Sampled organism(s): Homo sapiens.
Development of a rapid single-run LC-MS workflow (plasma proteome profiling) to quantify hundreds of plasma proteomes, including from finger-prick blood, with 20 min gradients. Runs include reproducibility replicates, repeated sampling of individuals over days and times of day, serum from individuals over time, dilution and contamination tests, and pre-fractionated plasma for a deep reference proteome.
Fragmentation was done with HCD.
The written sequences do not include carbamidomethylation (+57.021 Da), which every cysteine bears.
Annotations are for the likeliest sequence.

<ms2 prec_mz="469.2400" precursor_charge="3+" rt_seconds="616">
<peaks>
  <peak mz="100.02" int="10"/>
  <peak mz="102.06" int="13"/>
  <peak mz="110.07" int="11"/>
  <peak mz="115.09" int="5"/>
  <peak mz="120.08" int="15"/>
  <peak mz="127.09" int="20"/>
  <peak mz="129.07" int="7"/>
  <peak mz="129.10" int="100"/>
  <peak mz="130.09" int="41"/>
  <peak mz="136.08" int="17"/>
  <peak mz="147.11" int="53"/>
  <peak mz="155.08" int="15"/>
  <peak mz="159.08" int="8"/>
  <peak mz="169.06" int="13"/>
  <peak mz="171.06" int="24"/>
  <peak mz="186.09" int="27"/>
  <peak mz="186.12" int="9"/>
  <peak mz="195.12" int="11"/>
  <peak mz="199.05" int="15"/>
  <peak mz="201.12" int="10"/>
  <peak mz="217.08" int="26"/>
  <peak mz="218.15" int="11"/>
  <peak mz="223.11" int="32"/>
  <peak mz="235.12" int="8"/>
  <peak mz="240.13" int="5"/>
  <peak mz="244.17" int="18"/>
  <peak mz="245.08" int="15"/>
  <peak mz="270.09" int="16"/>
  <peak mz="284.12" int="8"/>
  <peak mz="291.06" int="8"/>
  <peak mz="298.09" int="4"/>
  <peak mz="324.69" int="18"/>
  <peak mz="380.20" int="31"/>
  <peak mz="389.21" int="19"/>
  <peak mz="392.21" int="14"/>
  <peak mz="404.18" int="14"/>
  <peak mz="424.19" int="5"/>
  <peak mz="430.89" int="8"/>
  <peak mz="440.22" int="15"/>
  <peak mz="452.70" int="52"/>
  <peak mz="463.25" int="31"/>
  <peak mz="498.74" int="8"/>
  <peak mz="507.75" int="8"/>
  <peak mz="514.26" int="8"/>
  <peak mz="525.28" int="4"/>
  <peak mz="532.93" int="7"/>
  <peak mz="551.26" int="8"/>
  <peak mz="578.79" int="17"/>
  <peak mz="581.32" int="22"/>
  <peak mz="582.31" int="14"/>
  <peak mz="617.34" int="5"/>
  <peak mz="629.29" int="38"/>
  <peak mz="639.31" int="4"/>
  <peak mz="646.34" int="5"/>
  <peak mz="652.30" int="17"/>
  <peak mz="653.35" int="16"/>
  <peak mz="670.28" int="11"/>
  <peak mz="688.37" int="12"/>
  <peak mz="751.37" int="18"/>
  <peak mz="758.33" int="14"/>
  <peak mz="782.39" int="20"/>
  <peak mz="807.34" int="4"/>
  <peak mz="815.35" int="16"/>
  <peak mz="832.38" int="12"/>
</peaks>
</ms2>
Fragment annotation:
129.10: y1-H2O
147.11: y1
130.09: y1-NH3
629.29: b5
463.25: y5
380.20: y8-H2O^2+
217.08: a2
581.32: y11^2+
389.21: y8^2+
324.69: y7^2+
815.35: b7
245.08: b2
392.21: y4
758.33: b6
102.06: immonium E
218.15: y2
201.12: y2-NH3
430.89: y12^3+
507.75: b9^2+
551.26: b10^2+
498.74: b9-H2O^2+
514.26: b4
Rank 1: DELRDEGKASSAK (0.90)
Modified residues: none
Molecular formula: C56H96N18O24
Share of listed intensity explained: 48%
Cleavages seen: 11 of 12
Source protein: Albumin (ALB, P02768)
Taxon: Homo sapiens
Residues whose order the peaks leave open: L3-R4